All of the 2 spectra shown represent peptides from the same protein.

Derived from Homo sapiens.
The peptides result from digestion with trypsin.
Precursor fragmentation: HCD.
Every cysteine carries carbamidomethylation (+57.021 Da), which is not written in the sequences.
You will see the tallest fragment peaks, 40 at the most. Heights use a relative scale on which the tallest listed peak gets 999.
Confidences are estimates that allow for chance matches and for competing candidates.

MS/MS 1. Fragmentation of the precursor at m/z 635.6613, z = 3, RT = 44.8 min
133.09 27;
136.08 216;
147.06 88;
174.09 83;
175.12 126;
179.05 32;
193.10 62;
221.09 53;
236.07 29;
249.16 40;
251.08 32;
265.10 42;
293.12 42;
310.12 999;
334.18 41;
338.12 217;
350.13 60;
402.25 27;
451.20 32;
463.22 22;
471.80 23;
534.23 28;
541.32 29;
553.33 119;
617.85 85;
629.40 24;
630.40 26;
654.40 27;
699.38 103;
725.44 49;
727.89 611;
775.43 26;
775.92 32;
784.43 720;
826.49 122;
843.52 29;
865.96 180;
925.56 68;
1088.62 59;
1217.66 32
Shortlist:
1. (+43.01)-MYLGYEYVTAIRNLR: 0.99
What each peak is: 175.12 = y1+, 402.25 = y3+, 843.52 = y7+, 471.80 = y8++, 553.33 = y9++, 617.85 = y10++, 699.38 = y11++, 727.89 = y12++, 784.43 = y13++, 865.96 = y14++, 338.12 = b2+, 451.20 = b3+, 541.32 = y4-NH3+, 654.40 = y5-NH3+, 725.44 = y6-NH3+, 826.49 = y7-NH3+, 925.56 = y8-NH3+, 1088.62 = y9-NH3+, 1217.66 = y10-NH3+, 775.43 = y13-H2O++, 775.92 = y13-NH3++, 147.06 = a1+, 310.12 = a2+, 193.10 = int GY-CO, 221.09 = int GY, 334.18 = int YLG, 350.13 = int GYE, 463.22 = int LGYE, 136.08 = imm. Y

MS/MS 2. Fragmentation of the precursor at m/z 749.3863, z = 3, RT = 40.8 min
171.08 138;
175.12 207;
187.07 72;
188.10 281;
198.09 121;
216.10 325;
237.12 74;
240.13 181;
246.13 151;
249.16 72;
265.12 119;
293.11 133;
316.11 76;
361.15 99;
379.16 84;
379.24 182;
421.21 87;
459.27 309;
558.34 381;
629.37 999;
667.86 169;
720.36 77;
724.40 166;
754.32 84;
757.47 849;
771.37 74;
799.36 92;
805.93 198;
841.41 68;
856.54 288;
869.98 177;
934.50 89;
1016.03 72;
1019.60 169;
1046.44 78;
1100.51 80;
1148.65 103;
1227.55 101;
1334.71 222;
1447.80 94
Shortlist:
1. NTYEKYLGEEYVKAVGNLR: 0.99
What each peak is: 175.12 = y1+, 459.27 = y4+, 558.34 = y5+, 629.37 = y6+, 757.47 = y7+, 379.24 = y7++, 856.54 = y8+, 1019.60 = y9+, 1148.65 = y10+, 1334.71 = y12+, 667.86 = y12++, 1447.80 = y13+, 724.40 = y13++, 805.93 = y14++, 869.98 = y15++, 934.50 = y16++, 1016.03 = y17++, 216.10 = b2+, 379.16 = b3+, 799.36 = b6+, 1227.55 = b10+, 198.09 = b2-H2O+, 361.15 = b3-H2O+, 188.10 = a2+, 771.37 = a6+, 187.07 = int GE, 237.12 = int TY-CO, 265.12 = int TY, 293.11 = int YE, 316.11 = int GEE, 421.21 = int YEK

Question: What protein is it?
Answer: Serotransferrin (TF, P02787).

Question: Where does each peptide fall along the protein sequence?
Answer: MYLGYEYVTAIRNLR (332-346), NTYEKYLGEEYVKAVGNLR (664-682).

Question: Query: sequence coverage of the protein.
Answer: A total of 34 of 698 residues (5%).